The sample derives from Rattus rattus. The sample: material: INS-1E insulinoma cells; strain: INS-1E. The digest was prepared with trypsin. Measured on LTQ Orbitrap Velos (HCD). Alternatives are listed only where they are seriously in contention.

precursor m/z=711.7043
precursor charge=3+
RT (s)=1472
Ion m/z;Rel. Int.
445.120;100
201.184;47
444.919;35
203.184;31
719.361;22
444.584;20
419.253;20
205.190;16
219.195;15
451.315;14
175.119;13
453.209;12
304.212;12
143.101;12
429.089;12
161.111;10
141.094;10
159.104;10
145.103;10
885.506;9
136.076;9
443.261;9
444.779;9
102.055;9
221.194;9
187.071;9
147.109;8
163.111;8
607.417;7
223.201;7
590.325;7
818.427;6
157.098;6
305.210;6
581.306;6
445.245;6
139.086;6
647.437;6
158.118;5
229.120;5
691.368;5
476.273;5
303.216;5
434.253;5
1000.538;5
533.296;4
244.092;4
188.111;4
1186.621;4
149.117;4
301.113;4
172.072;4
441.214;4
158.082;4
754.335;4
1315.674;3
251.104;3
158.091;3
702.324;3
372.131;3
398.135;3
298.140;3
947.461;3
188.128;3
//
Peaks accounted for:
y1 +K[+304.2054] 451.32
y2 +R 607.42
y2^2 304.21
y4 +YD 885.51
y4^2 443.26
y5 +D 1000.54
y7 +SV 1186.62
y8 +E 1315.67
b1 +[+304.2054]-N 419.25
b2 +G 476.27
b3 +G 533.30
b4 +G 590.33
b5 +E 719.36
b6 +V 818.43
b7 +E 947.46
y4-18^2 434.25
a5 691.37
internal GGG 172.07
internal GGE 244.09
internal GGGE 301.11
imm(E) 102.06
imm(Y) 136.08
tag ion 305.21
Best match: [+304.2054]-NGGGEVESVDYDRK[+304.2054], very high
Modifications: an iTRAQ 8-plex tag on the N-terminus and an iTRAQ 8-plex tag on K14
Calculated monoisotopic mass: 2132.0959 Da
Precursor error: -2.3 ppm
Backbone bonds with an ion: 11 of 13
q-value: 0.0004
Neutral mass: 2132.091 Da
Residues whose order the peaks leave open: S8-V9, Y11-D12